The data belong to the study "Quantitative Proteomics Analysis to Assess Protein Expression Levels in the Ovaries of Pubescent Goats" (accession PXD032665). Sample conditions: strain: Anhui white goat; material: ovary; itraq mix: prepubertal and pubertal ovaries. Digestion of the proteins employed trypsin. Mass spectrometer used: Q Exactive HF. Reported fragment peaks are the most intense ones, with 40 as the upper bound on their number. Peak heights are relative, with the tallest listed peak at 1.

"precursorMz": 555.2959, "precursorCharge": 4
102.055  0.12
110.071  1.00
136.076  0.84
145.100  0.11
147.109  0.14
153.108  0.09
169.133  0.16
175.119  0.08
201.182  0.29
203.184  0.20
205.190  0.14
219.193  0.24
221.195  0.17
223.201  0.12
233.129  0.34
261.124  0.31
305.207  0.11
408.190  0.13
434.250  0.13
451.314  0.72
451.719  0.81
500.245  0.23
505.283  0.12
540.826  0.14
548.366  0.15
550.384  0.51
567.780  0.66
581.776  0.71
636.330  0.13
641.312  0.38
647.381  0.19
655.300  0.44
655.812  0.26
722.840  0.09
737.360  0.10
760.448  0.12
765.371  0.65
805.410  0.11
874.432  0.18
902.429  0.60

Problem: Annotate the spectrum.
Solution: 451.31 (y1); 550.38 (y2); 434.25 (b1); 636.33 (b3); 765.37 (b4); 902.43 (b5); 451.72 (b5^2); 500.25 (b6^2); 581.78 (b7^2); 874.43 (a5); 233.13 (internal PY-CO); 261.12 (internal PY); 408.19 (internal PYF); 102.06 (immonium E); 110.07 (immonium H); 136.08 (immonium Y)

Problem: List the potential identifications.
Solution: (itraq8)-EAMEHPYFYPVVK(itraq8)
Reliability: 0.99

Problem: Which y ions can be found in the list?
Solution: y1 and y2.